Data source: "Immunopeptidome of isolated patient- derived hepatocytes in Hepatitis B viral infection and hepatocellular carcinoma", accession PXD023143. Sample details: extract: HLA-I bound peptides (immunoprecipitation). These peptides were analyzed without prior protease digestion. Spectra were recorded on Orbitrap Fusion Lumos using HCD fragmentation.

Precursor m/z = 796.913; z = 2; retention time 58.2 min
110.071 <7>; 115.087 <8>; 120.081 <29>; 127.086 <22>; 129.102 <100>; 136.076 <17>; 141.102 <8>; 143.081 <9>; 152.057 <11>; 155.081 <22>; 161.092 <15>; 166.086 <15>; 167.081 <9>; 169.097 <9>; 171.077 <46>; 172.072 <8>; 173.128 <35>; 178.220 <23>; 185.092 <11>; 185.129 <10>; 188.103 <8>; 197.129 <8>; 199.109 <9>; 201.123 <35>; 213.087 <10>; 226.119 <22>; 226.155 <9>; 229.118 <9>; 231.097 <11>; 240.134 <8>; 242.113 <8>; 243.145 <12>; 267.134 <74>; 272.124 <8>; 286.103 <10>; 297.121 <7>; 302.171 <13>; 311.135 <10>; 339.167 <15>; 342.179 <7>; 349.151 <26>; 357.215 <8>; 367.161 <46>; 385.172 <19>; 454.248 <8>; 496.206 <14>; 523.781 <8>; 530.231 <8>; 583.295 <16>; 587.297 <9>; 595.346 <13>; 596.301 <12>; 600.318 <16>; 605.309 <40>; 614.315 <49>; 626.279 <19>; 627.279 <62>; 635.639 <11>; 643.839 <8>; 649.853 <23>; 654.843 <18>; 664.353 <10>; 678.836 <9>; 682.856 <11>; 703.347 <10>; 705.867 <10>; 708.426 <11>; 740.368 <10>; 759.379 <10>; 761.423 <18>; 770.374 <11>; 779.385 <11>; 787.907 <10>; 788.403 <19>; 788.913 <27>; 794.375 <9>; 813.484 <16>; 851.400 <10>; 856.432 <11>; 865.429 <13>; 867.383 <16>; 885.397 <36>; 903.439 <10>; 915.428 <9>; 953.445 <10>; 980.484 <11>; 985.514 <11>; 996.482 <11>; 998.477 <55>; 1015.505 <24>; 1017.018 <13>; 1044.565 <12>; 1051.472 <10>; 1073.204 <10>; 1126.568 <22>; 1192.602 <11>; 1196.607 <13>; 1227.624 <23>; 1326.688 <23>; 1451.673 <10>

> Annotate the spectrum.
166.086 [y1 +F] | 267.134 [y2 +T] | 595.346 [y5 +KTV] | 708.426 [y6 +L] | 385.172 [b4] | 885.397 [b8] | 998.477 [b9 +L] | 1126.568 [b10 +K] | 1227.624 [b11 +T] | 614.315 [b11++] | 1326.688 [b12 +V] | 367.161 [b4-H2O] | 496.206 [b5-H2O] | 867.383 [b8-H2O] | 605.309 [b11-H2O++] | 654.843 [b12-H2O++] | 155.081 [a2] | 787.907 [precursor-H2O++] | 788.403 [precursor-NH3++] | 302.171 [int TVT] | 120.081 [Imm-F]

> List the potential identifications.
[Gln->pyro-Glu]-QATTENKELKTVTF
P(correct): 0.99
Could also be: none close

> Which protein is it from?
Delta(3,5)-Delta(2,4)-dienoyl-CoA isomerase, mitochondrial (ECH1, Q13011), residues 312 to 325.

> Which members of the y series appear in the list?
y1, y2, y5 and y6.

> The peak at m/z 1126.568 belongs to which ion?
The identity of the m/z 1126.568 peak is b10: the first 10 residues (QATTENKELK), charge 1+.

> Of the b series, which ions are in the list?
b4, b8, b9, b10, b11 and b12.